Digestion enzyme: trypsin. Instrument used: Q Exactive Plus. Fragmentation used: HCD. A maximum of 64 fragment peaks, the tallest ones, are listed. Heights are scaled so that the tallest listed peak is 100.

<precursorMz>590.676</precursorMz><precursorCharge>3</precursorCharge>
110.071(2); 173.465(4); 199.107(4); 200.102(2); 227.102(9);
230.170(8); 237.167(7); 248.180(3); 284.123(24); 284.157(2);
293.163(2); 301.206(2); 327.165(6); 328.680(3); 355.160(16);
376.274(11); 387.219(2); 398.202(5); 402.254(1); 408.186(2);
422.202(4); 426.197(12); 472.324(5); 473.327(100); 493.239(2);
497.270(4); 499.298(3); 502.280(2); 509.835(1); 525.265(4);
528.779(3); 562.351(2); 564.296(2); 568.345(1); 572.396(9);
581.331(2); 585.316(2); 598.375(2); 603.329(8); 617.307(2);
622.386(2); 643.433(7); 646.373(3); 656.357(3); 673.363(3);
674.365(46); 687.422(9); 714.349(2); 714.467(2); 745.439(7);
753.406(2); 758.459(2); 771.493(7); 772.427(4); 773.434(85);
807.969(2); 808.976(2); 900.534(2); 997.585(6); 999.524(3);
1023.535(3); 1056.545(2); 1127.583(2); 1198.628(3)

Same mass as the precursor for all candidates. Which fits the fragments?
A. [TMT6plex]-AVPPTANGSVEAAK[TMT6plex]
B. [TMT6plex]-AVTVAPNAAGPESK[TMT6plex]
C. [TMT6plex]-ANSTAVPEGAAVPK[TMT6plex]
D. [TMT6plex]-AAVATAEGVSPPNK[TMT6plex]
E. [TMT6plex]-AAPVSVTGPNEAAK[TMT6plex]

Candidate C. Matched b and y ions per candidate: 2 for A, 2 for B, 19 for C, 2 for D and 2 for E.

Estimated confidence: confident, 99%
Matched peaks:
m/z 199.11: int PE-CO
m/z 200.10: int GAA
m/z 227.10: int PE
m/z 230.17: cleaved tag
m/z 237.17: y2++
m/z 284.12: int PEG
m/z 301.21: b1+
m/z 355.16: int PEGA
m/z 376.27: y1+
m/z 426.20: int PEGAA
m/z 473.33: y2+
m/z 499.30: y8++
m/z 502.28: b3+
m/z 525.27: int PEGAAV
m/z 572.40: y3+
m/z 585.32: b4-H2O+
m/z 603.33: b4+
m/z 643.43: y4+
m/z 646.37: a5+
m/z 656.36: b5-H2O+
m/z 674.37: b5+
m/z 714.47: y5+
m/z 745.44: a6+
m/z 771.49: y6+
m/z 773.43: b6+
m/z 900.53: y7+
m/z 997.59: y8+
m/z 999.52: b8+
m/z 1056.55: b9+
m/z 1127.58: b10+
m/z 1198.63: b11+